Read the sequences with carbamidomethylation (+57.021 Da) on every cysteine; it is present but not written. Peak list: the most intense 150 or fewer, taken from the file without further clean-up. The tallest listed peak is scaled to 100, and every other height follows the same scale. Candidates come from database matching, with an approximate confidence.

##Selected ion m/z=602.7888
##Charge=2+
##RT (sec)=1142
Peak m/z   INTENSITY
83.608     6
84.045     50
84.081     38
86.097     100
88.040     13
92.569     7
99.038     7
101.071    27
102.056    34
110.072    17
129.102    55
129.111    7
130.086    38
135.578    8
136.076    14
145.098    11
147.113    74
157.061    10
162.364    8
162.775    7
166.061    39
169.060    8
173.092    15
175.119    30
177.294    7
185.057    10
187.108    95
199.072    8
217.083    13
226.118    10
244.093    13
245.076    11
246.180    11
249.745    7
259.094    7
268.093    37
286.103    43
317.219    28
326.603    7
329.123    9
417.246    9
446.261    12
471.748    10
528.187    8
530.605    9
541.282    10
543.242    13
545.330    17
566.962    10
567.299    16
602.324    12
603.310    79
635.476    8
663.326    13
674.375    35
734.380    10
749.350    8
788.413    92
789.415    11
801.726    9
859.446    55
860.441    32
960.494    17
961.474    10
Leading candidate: [Acetyl]-DSTANEVEAVK (very strong, 99%)
Modified residues: acetylation on the N-terminus
Elemental formula: C49H81N13O22
Monoisotopic mass: 1203.5619 Da
Precursor error: +0.9 ppm
Share of listed intensity explained: 42%
Cleavages seen: 9 of 10
Neutral mass: 1203.563 Da
Annotated peaks: 84.045 [imm. E-18], 84.081 [imm. K-17], 88.040 [imm. D], 102.056 [imm. E], 129.102 [y1-18], 130.086 [y1-17], 147.113 [y1], 217.083 [a2], 245.076 [b2], 246.180 [y2], 317.219 [y3], 446.261 [y4], 471.748 [y9-18^2], 545.330 [y5], 674.375 [y6], 788.413 [y7], 789.415 [y7 M+1], 859.446 [y8], 960.494 [y9]

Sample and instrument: Sample: Homo sapiens. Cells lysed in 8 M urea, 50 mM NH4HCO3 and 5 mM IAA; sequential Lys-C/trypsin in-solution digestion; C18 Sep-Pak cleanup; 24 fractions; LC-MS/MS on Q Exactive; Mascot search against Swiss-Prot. Recorded for this sample: run type: fraction series; strain: Hep3B; material: cells; health: hepatocellular carcinoma; method: Q Exactive, data-dependent LC-MS/MS; fraction: fraction 13. Ions fragmented via HCD.